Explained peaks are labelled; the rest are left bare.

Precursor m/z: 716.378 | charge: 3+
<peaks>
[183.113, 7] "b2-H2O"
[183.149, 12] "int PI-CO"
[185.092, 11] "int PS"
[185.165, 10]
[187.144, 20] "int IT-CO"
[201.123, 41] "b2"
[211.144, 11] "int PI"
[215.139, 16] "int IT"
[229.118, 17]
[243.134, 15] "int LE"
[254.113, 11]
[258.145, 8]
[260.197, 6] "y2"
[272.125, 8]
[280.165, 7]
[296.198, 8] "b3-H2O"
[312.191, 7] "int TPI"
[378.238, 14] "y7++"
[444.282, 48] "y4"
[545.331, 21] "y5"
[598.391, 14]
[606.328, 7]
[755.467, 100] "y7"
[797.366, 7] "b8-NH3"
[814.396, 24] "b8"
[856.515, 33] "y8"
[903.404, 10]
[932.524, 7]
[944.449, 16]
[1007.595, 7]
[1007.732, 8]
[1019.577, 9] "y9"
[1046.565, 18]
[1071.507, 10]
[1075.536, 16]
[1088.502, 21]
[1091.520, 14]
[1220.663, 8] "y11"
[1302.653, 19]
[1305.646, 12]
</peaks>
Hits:
#1 ISLEDANALSNYTPITPSIK, 90%
Modified residues: none | Theoretical neutral mass: 2146.1158 Da | Intensity explained: 63% | Bond coverage: 9 of 19 | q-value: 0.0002 | Species: Saccharomyces cerevisiae | Neutral mass: 2146.112 Da

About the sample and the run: Origin (species): Saccharomyces cerevisiae. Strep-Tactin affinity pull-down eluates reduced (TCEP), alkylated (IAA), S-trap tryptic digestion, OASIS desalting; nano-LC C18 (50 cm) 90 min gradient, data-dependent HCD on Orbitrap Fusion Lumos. The peptides result from digestion with trypsin. The experiment used Orbitrap Fusion Lumos as its mass spectrometer. The software merged each recognised isotope cluster into one peak at charge 1.